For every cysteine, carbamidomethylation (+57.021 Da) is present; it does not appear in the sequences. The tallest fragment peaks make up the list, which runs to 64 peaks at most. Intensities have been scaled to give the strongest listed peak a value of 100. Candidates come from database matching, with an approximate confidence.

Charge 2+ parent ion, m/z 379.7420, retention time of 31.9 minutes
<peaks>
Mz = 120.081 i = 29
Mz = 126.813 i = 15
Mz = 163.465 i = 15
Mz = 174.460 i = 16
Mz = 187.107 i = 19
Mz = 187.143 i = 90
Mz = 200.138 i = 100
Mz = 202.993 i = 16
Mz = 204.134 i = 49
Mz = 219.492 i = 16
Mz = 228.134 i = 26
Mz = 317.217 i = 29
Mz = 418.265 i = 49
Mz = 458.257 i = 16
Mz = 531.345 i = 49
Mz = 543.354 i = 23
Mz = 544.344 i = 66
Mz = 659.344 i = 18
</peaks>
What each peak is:
  204.134 y2
  317.217 y3
  418.265 y4
  531.345 y5
  228.134 b2
  187.107 y2-17
  200.138 a2
Best candidate: NLLTIGK 75%; alternatively NLITLGK 10%; alternatively NLLTLGK 10%
The sequence fits with Ile and with Leu.

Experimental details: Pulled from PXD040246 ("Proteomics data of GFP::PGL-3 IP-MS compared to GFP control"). The specimen is from Caenorhabditis elegans. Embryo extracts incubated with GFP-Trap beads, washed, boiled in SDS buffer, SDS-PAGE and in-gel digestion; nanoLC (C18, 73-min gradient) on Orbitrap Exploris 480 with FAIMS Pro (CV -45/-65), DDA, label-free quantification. Sample details: material: embryos; treatment: heat stress (26 °C); extract: GFP-Trap immunoprecipitation. The sample was digested using trypsin. Setup: Orbitrap Exploris 480, HCD.